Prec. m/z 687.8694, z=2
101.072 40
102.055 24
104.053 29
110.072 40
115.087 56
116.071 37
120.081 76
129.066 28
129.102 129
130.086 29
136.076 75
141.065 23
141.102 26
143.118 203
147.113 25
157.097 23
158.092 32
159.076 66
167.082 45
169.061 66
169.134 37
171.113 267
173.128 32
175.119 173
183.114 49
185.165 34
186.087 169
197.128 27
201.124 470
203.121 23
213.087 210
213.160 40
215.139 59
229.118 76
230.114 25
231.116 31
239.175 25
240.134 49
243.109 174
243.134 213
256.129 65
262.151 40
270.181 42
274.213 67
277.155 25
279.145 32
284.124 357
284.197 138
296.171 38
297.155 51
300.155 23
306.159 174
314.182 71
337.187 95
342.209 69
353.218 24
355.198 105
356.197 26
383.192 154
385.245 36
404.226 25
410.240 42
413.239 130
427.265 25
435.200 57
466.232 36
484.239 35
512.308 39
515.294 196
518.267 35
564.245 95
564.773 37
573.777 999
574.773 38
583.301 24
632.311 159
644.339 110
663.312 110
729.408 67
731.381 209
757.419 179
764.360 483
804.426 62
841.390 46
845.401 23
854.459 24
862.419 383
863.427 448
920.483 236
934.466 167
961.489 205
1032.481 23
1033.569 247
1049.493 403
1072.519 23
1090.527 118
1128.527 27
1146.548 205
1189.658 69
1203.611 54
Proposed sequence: GQGVLYLEPAATR - 0.90
Modifications: none
Mass error: -4.4 ppm
Matched intensity: 17%
Backbone bonds with an ion: 8 of 12
Species: Myxococcus xanthus
Stretches of unproven order: G1-Q2, P9-T12
Annotated peaks: 101.07: imm. Q | 102.06: imm. E | 136.08: imm. Y | 158.09: a2 | 169.06: b2-17 | 175.12: y1 | 186.09: b2 | 243.11: b3 | 515.29: y5 | 644.34: y6 | 757.42: y7 | 920.48: y8 | 1033.57: y9 | 1189.66: y11
Probable co-eluting peptide: AVLEVMVNNAASR, 2+, precursor 687.36. Ions: 171.11: b2 | 262.15: y2 | 284.20: b3 | 404.23: y4 | 413.24: b4 | 512.31: b5 | 518.27: y5 | 632.31: y6 | 731.38: y7 | 862.42: y8 | 961.49: y9 | 1090.53: y10 | 1203.61: y11

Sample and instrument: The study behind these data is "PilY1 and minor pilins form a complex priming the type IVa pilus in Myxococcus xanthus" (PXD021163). The sample was taken from Myxococcus xanthus DK 1622. Sample details: strain: DK1622 derivative. Peptides were generated by digestion with trypsin. The mass spectrometer was Q Exactive.